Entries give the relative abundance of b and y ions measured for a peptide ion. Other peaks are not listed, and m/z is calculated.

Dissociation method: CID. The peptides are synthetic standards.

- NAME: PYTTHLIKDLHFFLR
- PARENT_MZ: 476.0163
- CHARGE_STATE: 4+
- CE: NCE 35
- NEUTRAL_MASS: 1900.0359
Peak m/z | norm. int. | annotation
:-: | :-: | :-:
261.12 | 0.05 | b2
278.17 | 0.01 | y6+++
288.20 | 0.03 | y2
291.67 | 0.04 | y4++
300.64 | 0.05 | b5++
357.18 | 0.06 | b6++
360.20 | 0.13 | y5++
362.17 | 0.01 | b3
413.73 | 0.02 | b7++
416.75 | 1.00 | y6++
434.60 | 0.08 | y10+++
435.27 | 0.16 | y3
440.58 | 0.20 | b11+++
463.22 | 0.01 | b4
480.28 | 0.03 | y11+++
489.60 | 0.04 | b12+++
513.96 | 0.04 | y12+++
535.29 | 0.56 | b9++
538.31 | 0.12 | y8++
547.65 | 0.45 | y13+++
582.34 | 0.29 | y4
594.85 | 0.18 | y9++
600.28 | 0.07 | b5
602.00 | 0.31 | y14+++
651.39 | 0.11 | y10++
660.36 | 0.05 | b11++
713.36 | 0.02 | b6
719.40 | 0.02 | y5
719.92 | 0.03 | y11++
770.44 | 0.01 | y12++
826.45 | 0.03 | b7
947.51 | 0.01 | y7

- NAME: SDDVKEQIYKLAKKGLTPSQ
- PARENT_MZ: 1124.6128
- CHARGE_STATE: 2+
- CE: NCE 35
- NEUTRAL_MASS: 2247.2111
Peak m/z | norm. int. | annotation
:-: | :-: | :-:
318.09 | 0.03 | b3
331.16 | 0.15 | y3
417.16 | 0.05 | b4
432.21 | 0.14 | y4
545.29 | 0.04 | y5
602.31 | 0.08 | y6
603.80 | 0.02 | b10++
674.30 | 0.18 | b6
695.86 | 0.04 | b12++
730.41 | 0.47 | y7
759.91 | 0.02 | b13++
787.97 | 0.03 | y14++
802.36 | 0.16 | b7
823.96 | 0.08 | b14++
852.49 | 0.10 | y15++
858.50 | 0.54 | y8
909.01 | 0.17 | b16++
915.44 | 0.29 | b8
916.54 | 0.34 | y16++
929.54 | 0.54 | y9
959.54 | 0.83 | b17++
966.07 | 1.00 | y17++
1008.06 | 0.09 | b18++
1023.58 | 0.98 | y18++
1042.63 | 0.63 | y10
1051.58 | 0.57 | b19++
1078.51 | 0.26 | b9
1081.10 | 0.08 | y19++
1170.72 | 0.33 | y11
1206.60 | 0.23 | b10
1319.68 | 0.40 | b11
1333.78 | 0.53 | y12
1390.72 | 0.53 | b12
1446.87 | 0.16 | y13
1518.82 | 0.37 | b13
1574.93 | 0.17 | y14
1646.91 | 0.42 | b14
1703.93 | 0.17 | b15
1817.02 | 0.18 | b16
1832.06 | 0.02 | y16
1918.06 | 0.28 | b17

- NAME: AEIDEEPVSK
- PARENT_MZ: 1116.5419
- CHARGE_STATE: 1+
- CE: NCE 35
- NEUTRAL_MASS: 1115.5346
Peak m/z | norm. int. | annotation
:-: | :-: | :-:
429.20 | 0.03 | b4
430.27 | 1.00 | y4
558.24 | 0.04 | b5
559.31 | 0.15 | y5
687.28 | 0.07 | b6
688.35 | 0.31 | y6
784.34 | 0.04 | b7
803.38 | 0.06 | y7
883.40 | 0.04 | b8
916.46 | 0.11 | y8
970.44 | 0.03 | b9

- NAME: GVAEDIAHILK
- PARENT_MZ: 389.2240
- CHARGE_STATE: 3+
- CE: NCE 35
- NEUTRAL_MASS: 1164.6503
Peak m/z | norm. int. | annotation
:-: | :-: | :-:
157.10 | 0.07 | b2
469.77 | 0.07 | y8++
505.29 | 1.00 | y9++

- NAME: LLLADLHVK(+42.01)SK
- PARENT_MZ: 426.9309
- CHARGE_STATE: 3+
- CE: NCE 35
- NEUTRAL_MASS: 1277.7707
Peak m/z | norm. int. | annotation
:-: | :-: | :-:
227.18 | 0.11 | b2
377.23 | 0.06 | y6++
470.27 | 0.06 | y8++
526.81 | 1.00 | y9++
583.35 | 0.08 | y10++

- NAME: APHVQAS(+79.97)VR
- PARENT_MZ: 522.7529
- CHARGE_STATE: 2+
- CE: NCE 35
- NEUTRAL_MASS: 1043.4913
Peak m/z | norm. int. | annotation
:-: | :-: | :-:
175.12 | 0.02 | y1
274.19 | 0.11 | y2
306.16 | 0.03 | b3
405.22 | 0.04 | b4
438.71 | 1.00 | y7++
441.19 | 0.02 | y3
487.23 | 0.03 | y8++
512.22 | 0.02 | y4
533.28 | 0.02 | b5
604.32 | 0.02 | b6
640.28 | 0.02 | y5
739.35 | 0.03 | y6
771.32 | 0.01 | b7
876.41 | 0.02 | y7

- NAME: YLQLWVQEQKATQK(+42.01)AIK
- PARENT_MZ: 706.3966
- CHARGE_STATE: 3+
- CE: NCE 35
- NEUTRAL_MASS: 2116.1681
Peak m/z | norm. int. | annotation
:-: | :-: | :-:
277.15 | 0.07 | b2
405.21 | 0.12 | b3
465.29 | 0.02 | y8++
501.34 | 0.01 | y4
518.30 | 0.07 | b4
529.32 | 0.02 | y9++
593.84 | 0.08 | y10++
629.40 | 0.02 | y5
657.87 | 0.09 | y11++
658.85 | 0.09 | b10++
694.37 | 0.05 | b11++
730.45 | 0.04 | y6
800.45 | 0.70 | y13++
801.48 | 0.13 | y7
803.45 | 0.04 | b6
856.99 | 0.68 | y14++
893.98 | 0.01 | b14++
921.02 | 1.00 | y15++
929.58 | 0.03 | y8
931.50 | 0.02 | b7
977.56 | 0.05 | y16++
986.04 | 0.03 | b16++

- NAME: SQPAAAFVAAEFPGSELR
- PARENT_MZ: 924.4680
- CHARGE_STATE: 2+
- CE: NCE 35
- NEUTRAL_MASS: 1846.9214
Peak m/z | norm. int. | annotation
:-: | :-: | :-:
288.20 | 0.02 | y2
417.25 | 0.02 | y3
455.22 | 0.02 | b5
504.28 | 0.02 | y4
526.26 | 0.05 | b6
561.30 | 0.04 | y5
658.35 | 1.00 | y6
661.84 | 0.01 | y12++
673.33 | 0.10 | b7
732.88 | 0.01 | y14++
772.40 | 0.23 | b8
805.42 | 0.85 | y7
816.92 | 0.58 | y16++
843.44 | 0.26 | b9
880.95 | 0.01 | y17++
914.47 | 0.13 | b10
934.46 | 0.42 | y8
1005.50 | 0.55 | y9
1043.52 | 0.43 | b11
1076.54 | 0.61 | y10
1175.61 | 0.31 | y11
1190.58 | 0.42 | b12
1287.64 | 0.02 | b13
1322.67 | 0.22 | y12
1344.66 | 0.02 | b14
1393.71 | 0.14 | y13
1431.69 | 0.01 | b15
1464.75 | 0.04 | y14
1560.73 | 0.02 | b16
1632.84 | 0.06 | y16
1673.82 | 0.02 | b17

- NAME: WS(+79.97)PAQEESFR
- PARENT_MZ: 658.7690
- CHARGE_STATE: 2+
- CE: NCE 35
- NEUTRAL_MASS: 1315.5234
Peak m/z | norm. int. | annotation
:-: | :-: | :-:
322.19 | 0.06 | y2
354.08 | 0.42 | b2
398.19 | 0.03 | y6++
409.22 | 0.22 | y3
433.70 | 0.02 | y7++
451.14 | 0.03 | b3
482.23 | 0.51 | y8++
522.17 | 0.08 | b4
538.26 | 0.21 | y4
565.73 | 0.07 | y9++
650.23 | 0.22 | b5
667.30 | 0.33 | y5
779.28 | 0.03 | b6
795.36 | 0.14 | y6
866.40 | 0.13 | y7
908.32 | 0.02 | b7
963.45 | 1.00 | y8
1130.45 | 0.03 | y9
1142.42 | 0.02 | b9

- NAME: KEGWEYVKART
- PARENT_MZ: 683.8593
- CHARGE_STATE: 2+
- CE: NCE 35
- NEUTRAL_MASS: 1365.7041
Peak m/z | norm. int. | annotation
:-: | :-: | :-:
258.14 | 0.10 | b2
276.17 | 0.08 | y2
287.69 | 0.01 | y5++
315.17 | 0.03 | b3
347.20 | 0.22 | y3
369.22 | 0.05 | y6++
397.18 | 0.02 | b6++
433.74 | 0.07 | y7++
446.71 | 0.02 | b7++
475.30 | 0.53 | y4
501.25 | 0.11 | b4
510.76 | 0.05 | b8++
526.78 | 0.06 | y8++
546.28 | 0.08 | b9++
555.29 | 0.50 | y9++
574.37 | 0.52 | y5
619.81 | 0.66 | y10++
624.33 | 1.00 | b10++
630.29 | 0.52 | b5
737.43 | 0.99 | y6
793.35 | 0.12 | b6
866.47 | 0.89 | y7
892.42 | 0.25 | b7
1020.51 | 0.15 | b8
1052.55 | 0.22 | y8
1091.55 | 0.07 | b9
1109.57 | 0.93 | y9
1238.62 | 0.51 | y10

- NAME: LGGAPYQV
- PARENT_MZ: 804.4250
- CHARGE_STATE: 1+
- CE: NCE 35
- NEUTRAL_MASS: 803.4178
Peak m/z | norm. int. | annotation
:-: | :-: | :-:
228.13 | 0.03 | b3
246.14 | 0.04 | y2
396.22 | 0.01 | b5
409.21 | 0.02 | y3
506.26 | 1.00 | y4
559.29 | 0.16 | b6
577.30 | 0.05 | y5
634.32 | 0.08 | y6
687.35 | 0.40 | b7
691.34 | 0.02 | y7

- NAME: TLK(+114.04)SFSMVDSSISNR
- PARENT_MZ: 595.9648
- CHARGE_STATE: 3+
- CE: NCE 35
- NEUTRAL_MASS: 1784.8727
Peak m/z | norm. int. | annotation
:-: | :-: | :-:
175.12 | 0.05 | y1
215.14 | 0.15 | b2
229.14 | 0.05 | b3++
245.14 | 0.05 | y4++
272.66 | 0.03 | b4++
288.66 | 0.04 | y5++
289.16 | 0.18 | y2
332.17 | 0.03 | y6++
346.19 | 0.03 | b5++
376.19 | 1.00 | y3
389.71 | 0.06 | b6++
439.22 | 0.31 | y8++
455.23 | 0.20 | b7++
457.28 | 0.25 | b3
489.28 | 0.72 | y4
504.74 | 0.66 | y9++
544.31 | 0.19 | b4
548.26 | 0.11 | y10++
562.28 | 0.49 | b9++
576.31 | 0.69 | y5
605.79 | 0.16 | b10++
621.79 | 0.11 | y11++
649.31 | 0.41 | b11++
663.34 | 0.38 | y6
665.31 | 0.18 | y12++
691.38 | 0.32 | b5
705.85 | 0.56 | b12++
749.37 | 0.12 | b13++
778.37 | 1.00 | y7
786.38 | 0.61 | y13++
806.39 | 0.15 | b14++
842.92 | 0.04 | y14++
877.44 | 0.08 | y8
909.45 | 0.30 | b7
1008.48 | 0.10 | y9
1123.55 | 0.03 | b9
1297.61 | 0.02 | b11

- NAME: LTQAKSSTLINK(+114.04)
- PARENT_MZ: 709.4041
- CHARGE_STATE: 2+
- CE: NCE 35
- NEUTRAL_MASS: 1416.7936
Peak m/z | norm. int. | annotation
:-: | :-: | :-:
261.16 | 0.38 | y1
343.20 | 0.05 | b3
358.70 | 0.02 | b7++
375.20 | 0.85 | y2
414.23 | 0.13 | b4
438.74 | 0.05 | y7++
465.77 | 0.05 | b9++
488.28 | 0.35 | y3
502.79 | 0.01 | y8++
522.31 | 0.01 | b10++
538.31 | 0.03 | y9++
542.33 | 0.09 | b5
579.33 | 0.08 | b11++
601.37 | 0.30 | y4
602.34 | 0.26 | y10++
629.36 | 0.16 | b6
652.86 | 0.96 | y11++
702.41 | 0.24 | y5
716.39 | 0.12 | b7
789.45 | 0.05 | y6
817.44 | 0.13 | b8
876.48 | 0.23 | y7
930.53 | 0.44 | b9
1004.57 | 0.15 | y8
1043.61 | 1.00 | b10
1075.61 | 0.10 | y9
1157.65 | 0.35 | b11
1203.67 | 0.05 | y10
1304.72 | 0.01 | y11

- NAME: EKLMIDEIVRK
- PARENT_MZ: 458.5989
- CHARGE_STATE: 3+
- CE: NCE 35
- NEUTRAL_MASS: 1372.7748
Peak m/z | norm. int. | annotation
:-: | :-: | :-:
258.14 | 0.22 | b2
322.71 | 0.33 | y5++
380.22 | 0.11 | y6++
402.28 | 0.22 | y3
436.76 | 0.17 | y7++
502.27 | 0.22 | b4
515.37 | 0.11 | y4
558.83 | 1.00 | y9++
614.34 | 0.06 | b10++